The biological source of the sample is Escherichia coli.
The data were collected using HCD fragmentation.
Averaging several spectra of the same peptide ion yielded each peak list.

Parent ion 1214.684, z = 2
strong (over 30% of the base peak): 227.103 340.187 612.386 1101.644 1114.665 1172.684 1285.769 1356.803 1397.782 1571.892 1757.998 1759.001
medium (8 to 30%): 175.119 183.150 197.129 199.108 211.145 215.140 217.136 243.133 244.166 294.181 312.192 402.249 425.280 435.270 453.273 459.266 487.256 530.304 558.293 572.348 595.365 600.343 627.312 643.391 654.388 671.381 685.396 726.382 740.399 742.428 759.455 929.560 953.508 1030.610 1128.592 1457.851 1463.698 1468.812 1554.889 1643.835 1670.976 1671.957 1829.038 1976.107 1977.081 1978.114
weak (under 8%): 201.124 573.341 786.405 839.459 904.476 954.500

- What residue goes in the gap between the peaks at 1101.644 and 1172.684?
  The spacing comes out at 71.040. That corresponds to alanine (A), residue mass 71.037.

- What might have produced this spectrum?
    LPELFASVNTALAATGIFPLGGIR (confidence 0.99)

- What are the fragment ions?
  - 175.119: y1
- 402.249: y4
- 612.386: y6
- 759.455: y7
- 929.560: y9
- 1030.610: y10
- 1101.644: y11
- 1172.684: y12
- 1285.769: y13
- 643.391: y13++
- 1356.803: y14
- 1457.851: y15
- 1571.892: y16
- 1670.976: y17
- 1757.998: y18
- 1829.038: y19
- 1976.107: y20
- 211.145: b2
- 340.187: b3
- 453.273: b4
- 600.343: b5
- 671.381: b6
- 595.365: y6-NH3
- 742.428: y7-NH3
- 740.399: b7-H2O
- 953.508: b9-H2O
- 954.500: b9-NH3
- 183.150: a2
- 312.192: a3
- 425.280: a4
- 572.348: a5
- 199.108: int PE-CO
- 215.140: int EL-CO
- 227.103: int PE
- 243.133: int EL
- 487.256: int PELF
- 558.293: int PELFA
- 1671.957: y17 13C
- 1759.001: y18 13C
- 1977.081: y20 13C
- 1978.114: y20 13C2